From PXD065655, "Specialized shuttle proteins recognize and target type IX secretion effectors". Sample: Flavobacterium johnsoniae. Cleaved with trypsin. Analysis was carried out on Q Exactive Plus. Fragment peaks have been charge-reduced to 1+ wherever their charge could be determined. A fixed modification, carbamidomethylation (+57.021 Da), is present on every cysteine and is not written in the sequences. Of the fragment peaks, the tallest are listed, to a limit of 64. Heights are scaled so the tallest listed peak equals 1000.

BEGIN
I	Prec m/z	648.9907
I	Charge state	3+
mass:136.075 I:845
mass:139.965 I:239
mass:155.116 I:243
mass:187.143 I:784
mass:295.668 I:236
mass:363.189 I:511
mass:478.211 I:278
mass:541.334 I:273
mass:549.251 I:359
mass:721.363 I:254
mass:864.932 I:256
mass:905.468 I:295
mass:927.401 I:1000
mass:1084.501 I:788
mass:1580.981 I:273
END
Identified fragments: 363.189 y3 +TDK | 478.211 y4 +N[+0.9840] | 549.251 y5 +A | 927.401 y9 | 541.334 b5 | 905.468 b8 +YNS | 136.075 imm(Y)
Peptide: KIVEAYNSIGASYAN[+0.9840]TDK
Probability: 0.90
Chemical formula: C85H133N21O31; Calculated monoisotopic mass: 1943.9476 Da; Error: +1.4 ppm; Bond coverage: 6 of 17; Source protein: Tetratricopeptide repeat-containing protein (SAMN05444388_1117, A0A1M5T6F1); Species: Flavobacterium johnsoniae; Observed mass: 1943.950 Da; Order not shown by the fragments: K1-A5, Y6-S8, G10-Y13, T16-K18